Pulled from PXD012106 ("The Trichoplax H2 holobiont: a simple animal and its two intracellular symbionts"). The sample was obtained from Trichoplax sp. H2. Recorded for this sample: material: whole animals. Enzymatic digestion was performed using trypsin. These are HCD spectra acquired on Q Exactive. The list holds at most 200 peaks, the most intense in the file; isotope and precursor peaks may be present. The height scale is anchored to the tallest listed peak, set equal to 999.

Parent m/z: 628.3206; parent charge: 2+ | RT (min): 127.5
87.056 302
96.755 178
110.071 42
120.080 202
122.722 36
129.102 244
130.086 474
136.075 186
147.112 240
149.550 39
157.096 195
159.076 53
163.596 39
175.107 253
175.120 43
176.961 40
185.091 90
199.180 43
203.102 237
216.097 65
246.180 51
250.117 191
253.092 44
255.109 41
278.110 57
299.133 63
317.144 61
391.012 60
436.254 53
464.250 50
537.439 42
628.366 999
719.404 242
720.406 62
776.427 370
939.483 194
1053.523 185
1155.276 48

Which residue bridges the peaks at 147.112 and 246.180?
The distance between the peaks is 99.068, which fits the residue mass of valine (V), 99.068.

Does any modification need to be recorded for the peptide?
Nope.

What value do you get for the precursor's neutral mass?
From (m/z − 1.00728) × 2 we get 1254.627 Da.

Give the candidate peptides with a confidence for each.
TTNYGPTFQVK
Confidence: very high

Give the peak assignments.
87.056	imm N
120.080	imm F
129.102	y(1)-H2O
130.086	y(1)-NH3
136.075	imm Y
147.112	y(1)
175.107	a(2)
185.091	b(2)-H2O
203.102	b(2)
216.097	int TN
246.180	y(2)
250.117	int NY-CO
278.110	int NY
299.133	b(3)-H2O
317.144	b(3)
719.404	y(6)
720.406	y(6) isotope
776.427	y(7)
939.483	y(8)
1053.523	y(9)